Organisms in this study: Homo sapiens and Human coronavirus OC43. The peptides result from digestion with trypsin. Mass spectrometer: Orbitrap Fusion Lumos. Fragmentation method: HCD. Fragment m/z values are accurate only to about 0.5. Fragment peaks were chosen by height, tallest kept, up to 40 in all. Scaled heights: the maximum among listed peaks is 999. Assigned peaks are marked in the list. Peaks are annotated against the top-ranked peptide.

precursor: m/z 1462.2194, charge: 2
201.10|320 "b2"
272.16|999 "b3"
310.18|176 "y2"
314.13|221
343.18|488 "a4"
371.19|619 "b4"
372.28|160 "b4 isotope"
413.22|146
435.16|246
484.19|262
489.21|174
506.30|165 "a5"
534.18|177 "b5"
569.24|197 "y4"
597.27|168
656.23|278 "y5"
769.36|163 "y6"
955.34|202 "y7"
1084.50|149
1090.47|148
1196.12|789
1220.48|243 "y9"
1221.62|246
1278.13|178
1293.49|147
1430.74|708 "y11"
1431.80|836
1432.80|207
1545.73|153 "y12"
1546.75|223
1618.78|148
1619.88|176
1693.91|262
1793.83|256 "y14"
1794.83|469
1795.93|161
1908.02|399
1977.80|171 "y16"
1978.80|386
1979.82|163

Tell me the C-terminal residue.
It is lysine (K).

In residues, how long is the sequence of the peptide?
Residue count: 25.

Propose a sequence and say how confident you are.
AEAVYPDTVALTFDPIHQWLSC(+57.02)VYK - secure, 99%

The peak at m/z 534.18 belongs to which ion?
Ion b5 is the peak at m/z 534.18: the first 5 residues (AEAVY), charge 1+.

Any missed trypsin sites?
Zero.

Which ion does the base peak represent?
The peak at m/z 272.16 is b3: the first 3 residues (AEA), charge 1+.

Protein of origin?
WD repeat-containing protein 62 (WDR62, O43379, Homo sapiens), residues 355 to 379.